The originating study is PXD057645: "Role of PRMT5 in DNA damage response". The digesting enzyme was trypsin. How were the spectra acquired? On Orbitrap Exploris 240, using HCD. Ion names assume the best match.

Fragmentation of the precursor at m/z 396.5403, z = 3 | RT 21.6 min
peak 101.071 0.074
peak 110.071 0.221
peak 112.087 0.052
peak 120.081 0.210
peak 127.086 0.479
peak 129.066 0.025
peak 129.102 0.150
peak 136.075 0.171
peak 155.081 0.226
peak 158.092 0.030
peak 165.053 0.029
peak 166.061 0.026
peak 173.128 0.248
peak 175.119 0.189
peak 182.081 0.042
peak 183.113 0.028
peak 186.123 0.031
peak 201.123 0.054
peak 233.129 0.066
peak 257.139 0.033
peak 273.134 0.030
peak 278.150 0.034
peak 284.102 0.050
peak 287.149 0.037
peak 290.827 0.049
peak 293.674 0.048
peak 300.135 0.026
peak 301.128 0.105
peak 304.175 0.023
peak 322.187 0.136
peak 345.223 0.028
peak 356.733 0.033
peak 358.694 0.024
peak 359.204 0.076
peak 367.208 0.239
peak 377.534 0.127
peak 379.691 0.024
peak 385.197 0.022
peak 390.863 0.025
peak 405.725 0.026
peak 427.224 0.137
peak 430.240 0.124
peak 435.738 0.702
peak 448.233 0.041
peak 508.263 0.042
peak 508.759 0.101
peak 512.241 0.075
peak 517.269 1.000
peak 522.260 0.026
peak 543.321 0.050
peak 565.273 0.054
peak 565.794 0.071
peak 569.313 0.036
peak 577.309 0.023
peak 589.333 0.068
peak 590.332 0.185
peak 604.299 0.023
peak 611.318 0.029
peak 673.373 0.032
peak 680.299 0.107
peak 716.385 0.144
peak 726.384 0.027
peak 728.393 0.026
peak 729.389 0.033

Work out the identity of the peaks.
y1+ +R = 175.119; y3+ +PS = 359.204; y4+ +A = 430.240; y5++ +R = 293.674; y6++ +F = 367.208; y7++ +H = 435.738; y7+++ = 290.827; y8++ +Y = 517.269; y9++ +P = 565.794; y9+++ = 377.534; b2+ +GP = 155.081; b6++ = 379.691; y1-NH3+ = 158.092; y5-NH3+ = 569.313; y6-NH3+ = 716.385; y6-NH3++ = 358.694; y7-NH3++ = 427.224; y8-H2O++ = 508.263; y8-NH3++ = 508.759; b3-H2O+ = 300.135; a2+ = 127.086; parent-NH3+++ = 390.863; internal YH-CO = 273.134; internal YH = 301.128; internal FR = 304.175; internal YHFR = 604.299; imm(H) = 110.071; imm(R-NH3) = 112.087; imm(F) = 120.081; imm(Y) = 136.075

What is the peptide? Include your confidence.
1) GPYHFRAPSR, probability 99%